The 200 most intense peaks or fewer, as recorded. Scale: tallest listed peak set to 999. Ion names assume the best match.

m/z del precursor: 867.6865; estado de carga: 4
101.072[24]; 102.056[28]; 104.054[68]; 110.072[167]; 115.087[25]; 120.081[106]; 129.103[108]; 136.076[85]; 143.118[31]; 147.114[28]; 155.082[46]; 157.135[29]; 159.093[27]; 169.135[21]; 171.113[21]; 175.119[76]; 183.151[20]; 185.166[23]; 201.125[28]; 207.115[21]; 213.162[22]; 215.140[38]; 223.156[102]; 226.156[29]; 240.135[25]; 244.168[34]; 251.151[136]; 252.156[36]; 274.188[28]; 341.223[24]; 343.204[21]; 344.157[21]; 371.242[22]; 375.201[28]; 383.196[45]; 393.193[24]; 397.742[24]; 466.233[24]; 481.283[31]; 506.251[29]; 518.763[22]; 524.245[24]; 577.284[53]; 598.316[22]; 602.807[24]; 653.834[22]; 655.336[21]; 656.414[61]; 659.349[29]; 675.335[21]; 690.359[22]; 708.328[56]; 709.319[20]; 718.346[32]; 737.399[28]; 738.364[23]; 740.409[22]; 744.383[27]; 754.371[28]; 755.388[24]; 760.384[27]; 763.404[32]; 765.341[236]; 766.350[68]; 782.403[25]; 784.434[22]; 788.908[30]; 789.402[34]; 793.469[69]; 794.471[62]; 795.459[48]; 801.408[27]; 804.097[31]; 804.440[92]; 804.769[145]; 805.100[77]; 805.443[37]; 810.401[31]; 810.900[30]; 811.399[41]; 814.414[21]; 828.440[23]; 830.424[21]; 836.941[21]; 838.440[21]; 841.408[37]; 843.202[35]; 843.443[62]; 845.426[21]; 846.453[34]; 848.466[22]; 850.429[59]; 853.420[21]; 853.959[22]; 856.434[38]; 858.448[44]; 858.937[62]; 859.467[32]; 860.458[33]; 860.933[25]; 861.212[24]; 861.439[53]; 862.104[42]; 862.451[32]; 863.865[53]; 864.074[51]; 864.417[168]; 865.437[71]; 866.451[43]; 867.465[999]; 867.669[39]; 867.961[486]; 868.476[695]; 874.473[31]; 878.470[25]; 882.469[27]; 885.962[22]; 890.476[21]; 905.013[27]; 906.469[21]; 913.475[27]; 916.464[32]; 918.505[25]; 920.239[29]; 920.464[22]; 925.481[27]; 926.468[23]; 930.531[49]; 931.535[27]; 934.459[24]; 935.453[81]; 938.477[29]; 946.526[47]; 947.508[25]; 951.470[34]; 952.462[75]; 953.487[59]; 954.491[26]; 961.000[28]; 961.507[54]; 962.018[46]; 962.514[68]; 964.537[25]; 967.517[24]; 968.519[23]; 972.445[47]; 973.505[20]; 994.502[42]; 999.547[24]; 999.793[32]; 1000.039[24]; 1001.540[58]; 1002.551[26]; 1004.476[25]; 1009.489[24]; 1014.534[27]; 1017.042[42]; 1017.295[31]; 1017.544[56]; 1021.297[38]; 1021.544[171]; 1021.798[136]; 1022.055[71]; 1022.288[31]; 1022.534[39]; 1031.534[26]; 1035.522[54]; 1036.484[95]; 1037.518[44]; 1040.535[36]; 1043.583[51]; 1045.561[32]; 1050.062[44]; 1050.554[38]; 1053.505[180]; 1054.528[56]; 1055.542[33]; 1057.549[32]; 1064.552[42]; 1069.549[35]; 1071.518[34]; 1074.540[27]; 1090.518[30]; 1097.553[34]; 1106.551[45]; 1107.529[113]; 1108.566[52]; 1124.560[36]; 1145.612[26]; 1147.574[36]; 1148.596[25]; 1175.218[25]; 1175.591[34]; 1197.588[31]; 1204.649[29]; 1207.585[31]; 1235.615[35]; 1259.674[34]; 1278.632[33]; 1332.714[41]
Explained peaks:
ion	m/z
y1 +R	175.12
y3 +AE	375.20
y4 +M	506.25
y5 +A	577.28
y6 +M	708.33
y7 +G	765.34
y8 +V	864.42
y9 +A	935.45
y10 +T	1036.48
y11 +A	1107.53
y17^2	836.94
y18^2 +G	865.44
y32^3	1071.52
y33^3 +G	1090.52
b4	393.19
b9	952.46
b10 +T	1053.51
b12 +PG	1207.59
b13^2 +V	653.83
b14^2 +E	718.35
b23^2	1124.56
y18-H2O^2	856.43
b9-H2O	934.46
b16-H2O^2	810.40
b17-H2O^2	860.93
b20-H2O^2	994.50
a2	171.11
int(PGVE)	383.20
Imm-Q	101.07
Imm-E	102.06
Imm-M	104.05
Imm-H	110.07
Imm-Y	136.08
y7 iso1	766.35
b16-H2O^2 iso1	810.90
b16-H2O^2 iso2	811.40
Candidate: TPGHPEYGITPGVETTTGPLGQGIATAVGMAMAER
Confidence: 90%
Modifications: none
Molecular formula: C149H239N41O50S2
Calculated monoisotopic mass: 3466.6861 Da
Matched intensity: 21%
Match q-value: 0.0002
Source protein: Transketolase (tkt, Q728S3)
Position in protein: 97-131
Observed mass: 3466.717 Da

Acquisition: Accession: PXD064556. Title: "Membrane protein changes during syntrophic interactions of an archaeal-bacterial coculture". Species in the dataset: Nitratidesulfovibrio vulgaris str. Hildenborough and Methanococcus maripaludis S2. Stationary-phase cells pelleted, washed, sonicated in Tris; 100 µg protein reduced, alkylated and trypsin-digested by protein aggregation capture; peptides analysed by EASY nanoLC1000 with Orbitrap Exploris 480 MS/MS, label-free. Recorded for this sample: material: whole cells; medium: CCMA medium, anaerobic, 37 °C; time: stationary phase. Proteins were digested with trypsin. Setup: Orbitrap Exploris 480, HCD.